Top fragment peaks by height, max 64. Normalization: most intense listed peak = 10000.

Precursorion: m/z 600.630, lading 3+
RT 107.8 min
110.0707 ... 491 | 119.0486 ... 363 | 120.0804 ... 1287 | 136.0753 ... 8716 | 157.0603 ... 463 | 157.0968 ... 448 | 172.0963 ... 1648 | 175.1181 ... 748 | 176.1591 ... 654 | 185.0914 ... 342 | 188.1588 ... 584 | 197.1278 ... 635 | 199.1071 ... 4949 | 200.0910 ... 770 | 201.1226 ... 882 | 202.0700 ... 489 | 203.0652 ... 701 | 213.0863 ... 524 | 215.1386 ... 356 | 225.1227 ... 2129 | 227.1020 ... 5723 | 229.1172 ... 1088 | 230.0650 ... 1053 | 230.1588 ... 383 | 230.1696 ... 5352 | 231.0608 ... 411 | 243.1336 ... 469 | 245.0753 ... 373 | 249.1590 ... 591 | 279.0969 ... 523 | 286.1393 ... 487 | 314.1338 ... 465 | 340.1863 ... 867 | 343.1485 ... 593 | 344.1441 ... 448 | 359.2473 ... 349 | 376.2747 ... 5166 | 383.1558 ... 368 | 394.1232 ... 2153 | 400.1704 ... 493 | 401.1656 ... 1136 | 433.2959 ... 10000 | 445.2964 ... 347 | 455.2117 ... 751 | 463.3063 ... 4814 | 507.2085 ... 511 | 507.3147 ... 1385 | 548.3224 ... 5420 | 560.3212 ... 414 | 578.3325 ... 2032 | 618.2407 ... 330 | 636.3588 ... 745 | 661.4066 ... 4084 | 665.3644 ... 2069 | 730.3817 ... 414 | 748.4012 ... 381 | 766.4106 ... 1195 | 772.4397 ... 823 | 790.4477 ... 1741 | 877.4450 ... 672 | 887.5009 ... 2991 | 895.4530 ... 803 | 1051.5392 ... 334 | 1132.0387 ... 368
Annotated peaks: 376.2747 is y1, 463.3063 is y2, 578.3325 is y3, 665.3644 is y4, 766.4106 is y5, 895.4530 is y6, 1051.5392 is y8, 243.1336 is b2, 359.2473 is y1-NH3, 445.2964 is y2-H2O, 560.3212 is y3-H2O, 748.4012 is y5-H2O, 877.4450 is y6-H2O, 225.1227 is b2-H2O, 618.2407 is b5-H2O, 215.1386 is a2, 286.1393 is internal DLG, 344.1441 is internal DDL, 394.1232 is internal YDD, 401.1656 is internal DDLG, 507.2085 is internal LYDD, 136.0753 is Y immonium, 230.1696 is tag ion
Proposed peptide: [Acetyl]-SLYDDLGVETSDSK[TMT6plex]
How sure: confident
Mods: acetylation on the N-terminus and a TMT 6/10/11-plex tag on K14 | Formula: C74[13C]4H123N16[15N]O31 | Neutral mass: 1798.868 Da

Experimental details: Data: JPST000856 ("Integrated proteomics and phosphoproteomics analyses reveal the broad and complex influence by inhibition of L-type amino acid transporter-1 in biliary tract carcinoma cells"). The sample is from Homo sapiens. Sample details: strain: KKU-213; material: biliary tract cancer cells; extract: whole proteome. The digesting enzyme was trypsin. Data acquired on Q Exactive.